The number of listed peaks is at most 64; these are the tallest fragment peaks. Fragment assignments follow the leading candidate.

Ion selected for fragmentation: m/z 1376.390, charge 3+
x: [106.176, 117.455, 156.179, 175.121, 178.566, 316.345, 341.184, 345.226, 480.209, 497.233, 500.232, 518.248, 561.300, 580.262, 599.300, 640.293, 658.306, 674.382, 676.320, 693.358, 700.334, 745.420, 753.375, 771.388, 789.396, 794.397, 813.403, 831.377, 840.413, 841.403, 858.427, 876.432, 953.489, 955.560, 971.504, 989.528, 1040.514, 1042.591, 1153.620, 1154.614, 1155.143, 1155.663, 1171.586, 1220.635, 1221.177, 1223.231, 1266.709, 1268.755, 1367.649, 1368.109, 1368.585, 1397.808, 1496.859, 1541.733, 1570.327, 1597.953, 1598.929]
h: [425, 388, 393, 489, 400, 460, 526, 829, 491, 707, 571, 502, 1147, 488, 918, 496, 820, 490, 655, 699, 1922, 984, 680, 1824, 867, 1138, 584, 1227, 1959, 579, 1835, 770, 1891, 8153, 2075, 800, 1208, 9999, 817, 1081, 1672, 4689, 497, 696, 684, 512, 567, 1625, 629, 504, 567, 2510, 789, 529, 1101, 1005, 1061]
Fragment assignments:
175.121	y1
341.184	int PSGV
345.226	y3
497.233	int PGDNL
500.232	b5-H2O
518.248	b5
561.300	y5
658.306	b7-H2O
674.382	y6
676.320	b7
745.420	y7
771.388	b8-H2O
789.396	b8
858.427	b9-H2O
876.432	b9
955.560	y9
971.504	b10-H2O
989.528	b10
1042.591	y10
1155.663	y11
1268.755	y12
1397.808	y13
1496.859	y14
Best candidate: TTDVTGTISLPSGVEMVMPGDNLTITVELLSPIALSEGLR (fairly confident, 90%)
Calculated mass: 4126.1429 Da
Matched intensity: 61%
Bonds covered: 16 of 39
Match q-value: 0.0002
Protein: Elongation factor Tu (tuf, F0RA37)
Protein positions: 336-375
Protein's organism: Cellulophaga lytica
Measured neutral mass: 4126.148 Da
Residues the ladder does not order: T1-T5, G6-T7, P11-T26, P32-I33, S36-E37, G38-L39

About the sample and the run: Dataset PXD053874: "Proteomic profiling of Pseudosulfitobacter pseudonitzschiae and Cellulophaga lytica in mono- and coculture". Species listed for the study: Cellulophaga lytica and Pseudosulfitobacter pseudonitzschiae. Sample details: material: cells from agar colonies; medium: RMAR agar (1.2% agar). The protease used was trypsin. Instrument: Orbitrap Exploris 480; fragmentation: HCD.